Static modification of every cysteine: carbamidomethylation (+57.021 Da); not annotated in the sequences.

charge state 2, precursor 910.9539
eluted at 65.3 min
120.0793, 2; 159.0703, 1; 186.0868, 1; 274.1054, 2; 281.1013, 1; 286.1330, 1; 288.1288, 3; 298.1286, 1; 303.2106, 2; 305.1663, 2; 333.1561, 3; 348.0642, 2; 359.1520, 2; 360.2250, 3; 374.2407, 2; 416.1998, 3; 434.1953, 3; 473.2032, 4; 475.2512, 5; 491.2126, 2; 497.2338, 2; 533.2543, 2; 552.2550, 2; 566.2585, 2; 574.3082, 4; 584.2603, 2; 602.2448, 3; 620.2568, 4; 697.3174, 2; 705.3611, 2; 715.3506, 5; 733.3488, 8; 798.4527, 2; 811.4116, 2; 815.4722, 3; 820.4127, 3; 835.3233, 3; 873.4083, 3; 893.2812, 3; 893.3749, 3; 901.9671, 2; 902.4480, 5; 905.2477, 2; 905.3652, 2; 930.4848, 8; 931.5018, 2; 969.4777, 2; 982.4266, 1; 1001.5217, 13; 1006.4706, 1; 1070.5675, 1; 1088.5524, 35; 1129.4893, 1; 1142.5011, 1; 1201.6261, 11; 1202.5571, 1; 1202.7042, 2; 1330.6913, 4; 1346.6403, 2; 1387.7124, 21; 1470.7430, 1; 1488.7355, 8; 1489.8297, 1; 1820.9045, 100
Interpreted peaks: 360.23 = y4 | 475.25 = y5 | 574.31 = y6 | 815.47 = y8 | 930.48 = y9 | 1001.52 = y10 | 1088.55 = y11 | 1201.63 = y12 | 1330.69 = y13 | 1387.71 = y14 | 1488.74 = y15 | 186.09 = b3 | 333.16 = b4 | 434.20 = b5 | 620.26 = b7 | 733.35 = b8 | 1346.64 = b14 | 1070.57 = y11-H2O | 1470.74 = y15-H2O | 416.20 = b5-H2O | 715.35 = b8-H2O | 873.41 = b10-H2O | 901.97 = parent-H2O++ | 902.45 = parent-NH3++ | 1820.90 = parent | 120.08 = imm F
Putative peptide: GGAFTGEISADQLVDGGVK
Posterior probability: 98%
Theoretical neutral mass: 1819.8952 Da
Error: -1.1 ppm
Explained intensity: 77%
Backbone bonds with an ion: 12 of 18
Residues the ladder does not order: G1-A3, Q12-L13, G16-K19

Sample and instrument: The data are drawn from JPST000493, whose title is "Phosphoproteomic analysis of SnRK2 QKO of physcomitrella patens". Experimental condition: organism: Physcomitrella patens. The proteins had been digested by trypsin. Which instrument? TripleTOF 5600.